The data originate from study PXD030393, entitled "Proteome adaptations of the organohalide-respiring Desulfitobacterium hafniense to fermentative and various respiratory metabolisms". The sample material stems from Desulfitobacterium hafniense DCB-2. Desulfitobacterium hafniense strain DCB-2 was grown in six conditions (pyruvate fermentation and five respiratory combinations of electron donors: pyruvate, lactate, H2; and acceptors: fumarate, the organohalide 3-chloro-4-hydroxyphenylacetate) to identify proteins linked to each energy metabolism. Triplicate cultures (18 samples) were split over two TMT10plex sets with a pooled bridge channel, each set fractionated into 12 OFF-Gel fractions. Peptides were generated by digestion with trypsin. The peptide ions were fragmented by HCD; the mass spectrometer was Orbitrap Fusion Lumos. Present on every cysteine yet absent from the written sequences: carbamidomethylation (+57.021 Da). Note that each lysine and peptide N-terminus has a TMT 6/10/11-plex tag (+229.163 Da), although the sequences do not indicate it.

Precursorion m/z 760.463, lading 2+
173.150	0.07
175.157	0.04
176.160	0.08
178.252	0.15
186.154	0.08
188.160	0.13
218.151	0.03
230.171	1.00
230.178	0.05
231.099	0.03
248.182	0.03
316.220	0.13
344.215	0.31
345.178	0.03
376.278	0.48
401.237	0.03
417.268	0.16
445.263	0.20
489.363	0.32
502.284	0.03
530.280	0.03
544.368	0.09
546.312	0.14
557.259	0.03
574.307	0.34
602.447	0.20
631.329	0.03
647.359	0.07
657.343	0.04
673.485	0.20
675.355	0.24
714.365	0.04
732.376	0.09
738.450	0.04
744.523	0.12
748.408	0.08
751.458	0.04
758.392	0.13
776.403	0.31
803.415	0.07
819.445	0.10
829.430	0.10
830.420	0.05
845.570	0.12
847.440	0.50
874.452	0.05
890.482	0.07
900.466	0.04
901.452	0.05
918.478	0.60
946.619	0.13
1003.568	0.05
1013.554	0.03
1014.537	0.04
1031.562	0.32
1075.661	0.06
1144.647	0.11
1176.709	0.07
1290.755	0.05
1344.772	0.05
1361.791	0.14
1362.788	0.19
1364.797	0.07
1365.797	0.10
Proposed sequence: NTETTAALLK
How sure: almost certain, 99%
Lower-ranked matches: nothing close
Formula: C61[13C]8H120N14[15N]2O21
Matched intensity: 80%
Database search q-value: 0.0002
From protein: Molybdenum ABC transporter, periplasmic molybdate-binding protein (Dhaf_2226, B8FSP8)
Residues: 236-245
Species: Desulfitobacterium hafniense
Order taken from the database: none
Fragment assignments: [(376.278, "y1"), (489.363, "y2"), (602.447, "y3"), (673.485, "y4"), (744.523, "y5"), (845.570, "y6"), (946.619, "y7"), (1075.661, "y8"), (1176.709, "y9"), (344.215, "b1"), (445.263, "b2"), (574.307, "b3"), (675.355, "b4"), (776.403, "b5"), (847.440, "b6"), (918.478, "b7"), (1031.562, "b8"), (1144.647, "b9"), (657.343, "b4-H2O"), (758.392, "b5-H2O"), (829.430, "b6-H2O"), (830.420, "b6-NH3"), (900.466, "b7-H2O"), (901.452, "b7-NH3"), (1013.554, "b8-H2O"), (1014.537, "b8-NH3"), (316.220, "a1"), (417.268, "a2"), (546.312, "a3"), (647.359, "a4"), (748.408, "a5"), (819.445, "a6"), (890.482, "a7"), (1003.568, "a8"), (751.458, "precursor-H2O(2+)"), (231.099, "internal TE"), (345.178, "internal TTAA"), (230.171, "whole tag")]